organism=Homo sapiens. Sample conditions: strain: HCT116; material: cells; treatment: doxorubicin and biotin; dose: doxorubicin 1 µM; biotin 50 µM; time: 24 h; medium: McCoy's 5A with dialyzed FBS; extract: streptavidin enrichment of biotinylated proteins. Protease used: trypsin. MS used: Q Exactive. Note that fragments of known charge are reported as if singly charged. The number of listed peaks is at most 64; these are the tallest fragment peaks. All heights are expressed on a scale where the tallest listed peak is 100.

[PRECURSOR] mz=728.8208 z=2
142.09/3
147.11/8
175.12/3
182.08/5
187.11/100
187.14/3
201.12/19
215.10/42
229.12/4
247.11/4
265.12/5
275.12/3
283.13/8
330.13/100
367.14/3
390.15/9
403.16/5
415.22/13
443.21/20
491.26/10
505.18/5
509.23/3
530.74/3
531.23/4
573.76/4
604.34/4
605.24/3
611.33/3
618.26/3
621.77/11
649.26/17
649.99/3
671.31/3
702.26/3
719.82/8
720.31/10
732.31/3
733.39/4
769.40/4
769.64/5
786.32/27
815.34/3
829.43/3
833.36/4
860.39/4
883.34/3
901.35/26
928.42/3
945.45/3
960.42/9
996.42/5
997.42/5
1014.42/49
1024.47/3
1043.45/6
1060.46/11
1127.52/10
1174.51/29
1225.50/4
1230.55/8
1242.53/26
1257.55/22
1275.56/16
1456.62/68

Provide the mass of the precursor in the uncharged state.
Neutral mass = 2 × (m/z − 1.00728) = 1455.627 Da.

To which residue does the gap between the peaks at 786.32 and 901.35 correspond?
A difference of 115.03 is observed; it matches aspartate (D), residue mass 115.03.

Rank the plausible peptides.
DVDIIDHHDNTY, probability 0.99

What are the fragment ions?
| m/z | ion |
|---|---|
| 182.08 | y1 |
| 187.11 | a2 |
| 201.12 | internal DI-CO |
| 215.10 | b2 |
| 229.12 | internal DI |
| 265.12 | y2-H2O |
| 275.12 | internal HH |
| 283.13 | y2 |
| 330.13 | b3 |
| 367.14 | internal HDN |
| 390.15 | internal DHH |
| 415.22 | a4 |
| 443.21 | b4 |
| 505.18 | internal DHHD |
| 530.74 | b9++ |
| 621.77 | y10++ |
| 649.26 | y5 |
| 671.31 | y11++ |
| 719.82 | precursor-H2O++ |
| 720.31 | precursor-NH3++ |
| 786.32 | y6 |
| 883.34 | y7-H2O |
| 901.35 | y7 |
| 945.45 | b8 |
| 996.42 | y8-H2O |
| 997.42 | y8-NH3 |
| 1014.42 | y8 |
| 1060.46 | b9 |
| 1127.52 | y9 |
| 1174.51 | b10 |
| 1225.50 | y10-NH3 |
| 1242.53 | y10 |
| 1257.55 | b11-H2O |
| 1275.56 | b11 |
| 1456.62 | precursor |

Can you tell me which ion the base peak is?
The ion observed at m/z 330.13 is b3. It represents the first 3 residues (DVD), charge 1+.

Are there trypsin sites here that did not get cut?
No.

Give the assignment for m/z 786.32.
The ion observed at m/z 786.32 is y6. It represents the last 6 residues (HHDNTY), charge 1+.